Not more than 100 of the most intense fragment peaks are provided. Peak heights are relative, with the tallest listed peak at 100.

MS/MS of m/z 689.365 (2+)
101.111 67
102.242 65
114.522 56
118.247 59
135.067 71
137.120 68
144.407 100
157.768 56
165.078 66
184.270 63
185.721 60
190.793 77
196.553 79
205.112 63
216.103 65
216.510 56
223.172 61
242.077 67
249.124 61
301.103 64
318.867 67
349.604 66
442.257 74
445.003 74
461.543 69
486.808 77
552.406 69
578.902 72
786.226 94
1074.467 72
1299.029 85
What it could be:
* [Acetyl]-EEYLRRVQSR (tentative, 60%)
Peaks accounted for: b2 at 301.103

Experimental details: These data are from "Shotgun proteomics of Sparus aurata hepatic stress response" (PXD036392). Taxon: Sparus aurata. Sample details: material: liver; trial: overcrowding; time: 54 days. Digested with trypsin. Instrument used: Q Exactive.